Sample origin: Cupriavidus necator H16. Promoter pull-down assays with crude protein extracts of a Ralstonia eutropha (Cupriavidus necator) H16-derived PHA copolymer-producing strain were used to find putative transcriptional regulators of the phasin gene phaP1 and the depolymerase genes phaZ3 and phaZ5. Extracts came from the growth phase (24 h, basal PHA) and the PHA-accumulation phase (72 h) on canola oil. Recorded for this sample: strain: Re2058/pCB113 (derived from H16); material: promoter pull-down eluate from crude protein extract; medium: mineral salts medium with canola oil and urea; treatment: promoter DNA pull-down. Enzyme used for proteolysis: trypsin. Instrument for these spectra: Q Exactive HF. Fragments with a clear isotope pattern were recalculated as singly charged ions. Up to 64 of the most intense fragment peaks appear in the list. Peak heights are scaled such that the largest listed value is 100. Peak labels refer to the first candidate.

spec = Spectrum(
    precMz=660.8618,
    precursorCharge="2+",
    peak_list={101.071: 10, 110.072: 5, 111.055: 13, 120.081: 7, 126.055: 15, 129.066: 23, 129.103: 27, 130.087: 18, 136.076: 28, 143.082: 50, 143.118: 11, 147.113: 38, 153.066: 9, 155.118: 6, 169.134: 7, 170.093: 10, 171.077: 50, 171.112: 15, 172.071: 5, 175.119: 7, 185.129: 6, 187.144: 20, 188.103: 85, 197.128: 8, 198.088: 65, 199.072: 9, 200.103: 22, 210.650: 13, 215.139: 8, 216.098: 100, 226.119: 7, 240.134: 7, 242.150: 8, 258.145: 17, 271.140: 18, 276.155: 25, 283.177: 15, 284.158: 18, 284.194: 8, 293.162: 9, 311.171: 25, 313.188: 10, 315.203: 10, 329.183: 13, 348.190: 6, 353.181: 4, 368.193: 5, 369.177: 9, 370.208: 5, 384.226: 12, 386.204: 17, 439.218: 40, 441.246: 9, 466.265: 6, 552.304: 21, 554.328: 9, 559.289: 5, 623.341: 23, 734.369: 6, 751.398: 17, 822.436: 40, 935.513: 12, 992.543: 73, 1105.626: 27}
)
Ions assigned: 101.071 = immonium Q, 129.103 = y1-H2O, 130.087 = y1-NH3, 136.076 = immonium Y, 143.118 = internal LG-CO, 147.113 = y1, 171.112 = internal LG, 185.129 = internal LA, 187.144 = internal TL-CO, 188.103 = a2, 197.128 = internal TL-H2O, 198.088 = b2-H2O, 199.072 = b2-NH3, 200.103 = internal AQ, 215.139 = internal TL, 216.098 = b2, 242.150 = internal GLA, 258.145 = y2-H2O, 271.140 = internal AQA, 276.155 = y2, 311.171 = b3-H2O, 313.188 = internal LAQ, 329.183 = b3, 348.190 = internal ALY, 368.193 = b4-H2O, 369.177 = b4-NH3, 370.208 = internal GLAQ, 384.226 = internal LAQA, 386.204 = b4, 439.218 = y3, 552.304 = y4, 623.341 = y5, 734.369 = y6-NH3, 751.398 = y6, 822.436 = y7, 935.513 = y8, 992.543 = y9, 1105.626 = y10
Peptide: NTLGLAQALYEK [0.99]
PTMs: none; Intensity explained: 73%; Bonds covered: 10 of 11; Protein's organism: Cupriavidus necator; Observed mass: 1319.709 Da; Order not shown by the fragments: N1-T2